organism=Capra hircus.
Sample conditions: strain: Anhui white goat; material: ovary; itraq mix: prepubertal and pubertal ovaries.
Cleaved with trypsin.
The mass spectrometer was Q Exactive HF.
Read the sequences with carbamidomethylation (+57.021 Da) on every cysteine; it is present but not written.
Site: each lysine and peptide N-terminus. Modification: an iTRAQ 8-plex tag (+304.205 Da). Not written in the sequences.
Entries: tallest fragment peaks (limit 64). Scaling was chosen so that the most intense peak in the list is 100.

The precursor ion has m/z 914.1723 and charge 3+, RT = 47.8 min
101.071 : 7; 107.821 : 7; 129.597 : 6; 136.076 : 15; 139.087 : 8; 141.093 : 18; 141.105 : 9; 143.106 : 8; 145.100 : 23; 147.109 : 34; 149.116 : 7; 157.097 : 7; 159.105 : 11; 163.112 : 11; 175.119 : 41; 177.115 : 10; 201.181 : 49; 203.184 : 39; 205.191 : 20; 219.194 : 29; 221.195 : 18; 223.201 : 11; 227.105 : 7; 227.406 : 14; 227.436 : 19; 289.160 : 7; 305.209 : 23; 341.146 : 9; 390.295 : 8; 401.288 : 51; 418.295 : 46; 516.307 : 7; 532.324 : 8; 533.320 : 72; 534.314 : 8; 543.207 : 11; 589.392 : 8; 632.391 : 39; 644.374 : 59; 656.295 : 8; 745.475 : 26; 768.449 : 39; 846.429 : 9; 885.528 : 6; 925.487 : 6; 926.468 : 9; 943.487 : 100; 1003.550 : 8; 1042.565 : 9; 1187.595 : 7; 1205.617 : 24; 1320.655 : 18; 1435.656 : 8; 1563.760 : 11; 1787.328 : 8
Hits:
1. IDVIKQDDYVPSDQDLLR (confidence 99%)
Chemical formula: C107[13C]14H198N30[15N]2O39
Precursor error: +1.7 ppm
Share of listed intensity explained: 57%
Cleavages seen: 15 of 17
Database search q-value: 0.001
Explained peaks: {"175.119": "y1", "401.288": "y3", "516.307": "y4", "644.374": "y5", "846.429": "y7", "943.487": "y8", "1042.565": "y9", "1205.617": "y10", "1320.655": "y11", "1435.656": "y12", "418.295": "b1", "533.320": "b2", "632.391": "b3", "745.475": "b4", "589.392": "b5²⁺", "768.449": "b8²⁺", "925.487": "y8-H2O", "926.468": "y8-NH3", "1187.595": "y10-H2O", "390.295": "a1", "543.207": "PSDQD internal", "101.071": "immonium Q", "136.076": "immonium Y"}